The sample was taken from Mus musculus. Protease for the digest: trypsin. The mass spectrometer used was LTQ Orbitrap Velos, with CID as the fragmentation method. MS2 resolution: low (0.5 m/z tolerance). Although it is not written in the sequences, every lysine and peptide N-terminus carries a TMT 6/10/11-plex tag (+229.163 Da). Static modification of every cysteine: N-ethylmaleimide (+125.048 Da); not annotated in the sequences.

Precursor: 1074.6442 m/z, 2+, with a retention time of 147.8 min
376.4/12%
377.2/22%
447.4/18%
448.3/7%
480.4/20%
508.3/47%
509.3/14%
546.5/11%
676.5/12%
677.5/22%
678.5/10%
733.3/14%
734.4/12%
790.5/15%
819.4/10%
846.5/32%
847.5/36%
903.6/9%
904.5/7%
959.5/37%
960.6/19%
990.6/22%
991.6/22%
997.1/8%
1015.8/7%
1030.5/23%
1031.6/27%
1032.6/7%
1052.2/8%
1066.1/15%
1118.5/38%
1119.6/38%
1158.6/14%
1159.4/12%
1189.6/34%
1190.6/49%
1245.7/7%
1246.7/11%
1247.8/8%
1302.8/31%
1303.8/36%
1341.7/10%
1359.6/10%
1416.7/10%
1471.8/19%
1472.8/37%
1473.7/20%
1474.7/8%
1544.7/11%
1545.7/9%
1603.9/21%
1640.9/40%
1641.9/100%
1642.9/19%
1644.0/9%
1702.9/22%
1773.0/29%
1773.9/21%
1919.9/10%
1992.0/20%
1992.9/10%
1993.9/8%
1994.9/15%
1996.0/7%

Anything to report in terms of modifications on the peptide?
No modifications to list.

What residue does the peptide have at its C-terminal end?
Lysine (K).

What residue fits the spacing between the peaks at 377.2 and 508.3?
The two peaks differ by 131.1; this matches methionine (M), residue mass 131.0.

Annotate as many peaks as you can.
376.4: y1
447.4: y2
546.5: y3
677.5: y4
790.5: y5
903.6: y6
990.6: y7
1118.5: y9
1189.6: y10
1302.8: y11
1472.8: y13
1640.9: y15
377.2: b1
508.3: b2
676.5: b4
733.3: b5
846.5: b6
959.5: b7
1030.5: b8
1158.6: b10
1245.7: b11
1471.8: b13
1773.0: b16
480.4: a2
448.3: y2 13C
509.3: b2 13C
678.5: y4 13C
960.6: b7 13C
1159.4: b10 13C
1473.7: y13 13C
1773.9: b16 13C

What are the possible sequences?
FMPAGLIAGASLLMVAK (99%)

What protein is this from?
Transmembrane protein 14C (Tmem14c, Q9CQN6), residues 87 to 103.

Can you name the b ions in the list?
b1, b2, b4, b5, b6, b7, b8, b10, b11, b13 and b16.

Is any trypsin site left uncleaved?
Zero.